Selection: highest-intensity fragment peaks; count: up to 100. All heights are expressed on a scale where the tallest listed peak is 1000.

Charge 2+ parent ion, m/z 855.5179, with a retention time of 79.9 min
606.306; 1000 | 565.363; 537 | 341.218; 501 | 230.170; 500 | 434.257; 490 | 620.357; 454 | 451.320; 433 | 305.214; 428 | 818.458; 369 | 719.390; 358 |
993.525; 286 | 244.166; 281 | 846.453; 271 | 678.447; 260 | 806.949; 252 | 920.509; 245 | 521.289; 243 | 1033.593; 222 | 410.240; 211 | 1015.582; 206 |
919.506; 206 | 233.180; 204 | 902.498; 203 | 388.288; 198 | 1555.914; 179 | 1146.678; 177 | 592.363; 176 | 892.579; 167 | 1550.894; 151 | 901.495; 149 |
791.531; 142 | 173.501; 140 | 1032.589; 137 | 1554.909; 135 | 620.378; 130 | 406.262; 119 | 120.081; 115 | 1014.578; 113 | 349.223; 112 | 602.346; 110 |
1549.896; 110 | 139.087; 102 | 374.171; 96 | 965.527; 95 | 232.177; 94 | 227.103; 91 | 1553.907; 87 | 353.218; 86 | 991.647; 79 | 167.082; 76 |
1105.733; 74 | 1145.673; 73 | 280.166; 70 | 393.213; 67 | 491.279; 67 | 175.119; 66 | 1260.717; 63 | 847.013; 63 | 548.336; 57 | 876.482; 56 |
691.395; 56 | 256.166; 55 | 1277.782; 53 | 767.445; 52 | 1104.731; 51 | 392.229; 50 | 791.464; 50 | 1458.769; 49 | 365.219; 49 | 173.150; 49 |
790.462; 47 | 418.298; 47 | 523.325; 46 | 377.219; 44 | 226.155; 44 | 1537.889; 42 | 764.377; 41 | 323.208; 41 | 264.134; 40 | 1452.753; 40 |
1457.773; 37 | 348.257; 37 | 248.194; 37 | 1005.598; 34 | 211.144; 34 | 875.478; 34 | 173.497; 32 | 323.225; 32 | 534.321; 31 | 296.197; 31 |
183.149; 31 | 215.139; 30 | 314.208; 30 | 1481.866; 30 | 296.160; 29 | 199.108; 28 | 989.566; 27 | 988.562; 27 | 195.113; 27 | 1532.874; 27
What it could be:
#1 (+304.21)-EGDIVTLINK(+304.21) (very strong)
Calculated monoisotopic mass: 1709.0220 Da
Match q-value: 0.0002
Protein: SH3 domain-containing kinase-binding protein 1 (Sh3kbp1, Q925Q9)
Protein's organism: Rattus norvegicus
Precursor neutral mass: 1709.021 Da
Order not fixed by the main ion series: none
Fragment annotation: 451.320 is y1 | 565.363 is y2 | 678.447 is y3 | 791.531 is y4 | 892.579 is y5 | 991.647 is y6 | 1104.731 is y7 | 434.257 is b1 | 491.279 is b2 | 606.306 is b3 | 719.390 is b4 | 818.458 is b5 | 919.506 is b6 | 1032.589 is b7 | 1145.673 is b8 | 548.336 is y2-NH3 | 901.495 is b6-H2O | 1014.578 is b7-H2O | 406.262 is a1 | 691.395 is a4 | 790.462 is a5 | 847.013 is prec-NH3²⁺ | 296.197 is int. IVT-H2O | 314.208 is int. IVT | 341.218 is int. LIN | 305.214 is tag ion

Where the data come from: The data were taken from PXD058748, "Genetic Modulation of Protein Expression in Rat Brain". Derived from Rattus norvegicus. Sample details: material: whole brain. The peptides result from digestion with trypsin. The spectra come from Orbitrap Fusion, and fragmentation was by HCD.